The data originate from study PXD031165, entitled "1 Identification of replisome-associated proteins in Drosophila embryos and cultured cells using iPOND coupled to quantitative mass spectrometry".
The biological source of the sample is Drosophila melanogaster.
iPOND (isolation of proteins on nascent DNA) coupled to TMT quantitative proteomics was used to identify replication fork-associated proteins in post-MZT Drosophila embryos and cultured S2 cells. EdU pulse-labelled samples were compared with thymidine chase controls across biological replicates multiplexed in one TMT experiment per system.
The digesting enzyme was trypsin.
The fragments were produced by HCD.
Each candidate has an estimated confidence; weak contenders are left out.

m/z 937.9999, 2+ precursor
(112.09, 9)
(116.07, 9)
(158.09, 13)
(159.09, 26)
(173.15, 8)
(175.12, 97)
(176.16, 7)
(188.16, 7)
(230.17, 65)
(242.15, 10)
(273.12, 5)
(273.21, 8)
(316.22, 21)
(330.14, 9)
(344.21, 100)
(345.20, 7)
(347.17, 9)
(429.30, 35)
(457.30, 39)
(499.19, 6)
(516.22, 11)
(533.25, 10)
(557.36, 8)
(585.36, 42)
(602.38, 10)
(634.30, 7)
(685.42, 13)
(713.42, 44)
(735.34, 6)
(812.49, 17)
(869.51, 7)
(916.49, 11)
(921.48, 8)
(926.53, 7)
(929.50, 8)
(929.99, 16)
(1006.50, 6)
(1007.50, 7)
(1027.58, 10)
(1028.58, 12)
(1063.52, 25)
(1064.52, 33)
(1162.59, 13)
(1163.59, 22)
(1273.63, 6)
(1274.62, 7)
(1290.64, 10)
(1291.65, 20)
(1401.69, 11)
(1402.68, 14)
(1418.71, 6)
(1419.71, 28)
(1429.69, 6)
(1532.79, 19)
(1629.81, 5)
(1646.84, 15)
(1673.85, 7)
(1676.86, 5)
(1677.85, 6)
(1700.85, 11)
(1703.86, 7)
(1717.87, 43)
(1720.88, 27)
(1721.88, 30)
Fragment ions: 175.12: y1 +R, 347.17: y3 +GD, 533.25: y4 +W, 634.30: y5 +T, 735.34: y6 +T, 1006.50: y9 +GTL, 1063.52: y10 +G, 1162.59: y11 +V, 1290.64: y12 +Q, 1418.71: y13 +Q, 344.21: b1 +[TMT6plex]-N, 457.30: b2 +I, 585.36: b3 +Q, 713.42: b4 +Q, 812.49: b5 +V, 869.51: b6 +G, 926.53: b7 +G, 1027.58: b8 +T, 158.09: y1-NH3, 273.12: y2-NH3, 330.14: y3-NH3, 516.22: y4-NH3, 1273.63: y12-NH3, 1401.69: y13-NH3, 316.22: a1, 429.30: a2, 557.36: a3, 685.42: a4, 242.15: int IQ, 112.09: R-NH3 immonium, 159.09: W immonium, 230.17: intact tag, 1007.50: y9 isotope, 1028.58: b8 isotope, 1064.52: y10 isotope, 1274.62: y12-NH3 isotope, 1402.68: y13-NH3 isotope
Proposed peptides: {"[TMT6plex]-NIQQVGGTLTTWGDR": "high"}
Chemical formula: C78[13C]4H132N23[15N]O26; Calculated mass: 1873.9849 Da; Error: +0.2 ppm; Share of listed intensity explained: 68%; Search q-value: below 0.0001; Source protein: AT02348p (UQCR-C2, Q9VV75); Organism: Drosophila melanogaster; Stretches of unproven order: G13-D14